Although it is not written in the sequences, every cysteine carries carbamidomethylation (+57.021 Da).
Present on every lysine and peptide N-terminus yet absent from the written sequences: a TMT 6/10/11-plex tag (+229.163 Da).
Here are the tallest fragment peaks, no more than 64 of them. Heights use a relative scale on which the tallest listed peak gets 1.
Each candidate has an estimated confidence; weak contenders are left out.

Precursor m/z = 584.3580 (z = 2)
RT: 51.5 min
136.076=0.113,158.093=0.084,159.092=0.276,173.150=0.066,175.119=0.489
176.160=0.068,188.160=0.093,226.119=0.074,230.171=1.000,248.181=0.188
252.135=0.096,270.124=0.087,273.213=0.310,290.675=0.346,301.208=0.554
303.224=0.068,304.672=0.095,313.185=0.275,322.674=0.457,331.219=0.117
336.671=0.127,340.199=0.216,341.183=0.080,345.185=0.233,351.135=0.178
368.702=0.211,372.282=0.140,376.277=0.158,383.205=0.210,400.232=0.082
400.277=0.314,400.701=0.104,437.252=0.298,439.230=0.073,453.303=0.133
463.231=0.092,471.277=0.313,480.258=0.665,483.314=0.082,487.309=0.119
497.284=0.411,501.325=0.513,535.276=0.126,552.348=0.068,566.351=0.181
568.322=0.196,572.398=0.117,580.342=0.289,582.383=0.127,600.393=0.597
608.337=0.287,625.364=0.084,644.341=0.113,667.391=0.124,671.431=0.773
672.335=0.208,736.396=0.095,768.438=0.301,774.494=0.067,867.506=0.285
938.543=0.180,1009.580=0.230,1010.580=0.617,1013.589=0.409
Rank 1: AVTVAPPGAR 0.99
Molecular formula: C49[13C]4H91N14[15N]O14; Calculated monoisotopic mass: 1166.6974 Da; Precursor mass error: +3.4 ppm; Source protein: Heterogeneous nuclear ribonucleoprotein U (Hnrnpu, Q8VEK3); Protein positions: 190-199; Neutral mass: 1166.701 Da
Annotated peaks:
- y1-NH3, 158.093
- y1, 175.119
- int(PGA), 226.119
- intact tag, 230.171
- int(PPG), 252.135
- a1, 273.213
- b1, 301.208
- a2, 372.282
- y4-NH3, 383.205
- y4, 400.232
- b2, 400.277
- y5-NH3, 480.258
- b3-H2O, 483.314
- y5, 497.284
- b3, 501.325
- y6, 568.322
- a4, 572.398
- b4-H2O, 582.383
- b4, 600.393
- y7, 667.391
- b5, 671.431
- y8, 768.438
- y9, 867.506

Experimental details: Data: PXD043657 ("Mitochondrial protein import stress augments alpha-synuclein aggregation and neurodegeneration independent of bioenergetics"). Species sampled: Mus musculus. Sample conditions: material: spinal cord, Triton X-100 insoluble fraction; extract: 0.5% Triton X-100 insoluble fraction. For digestion, trypsin was used. The instrument was Orbitrap Fusion Lumos.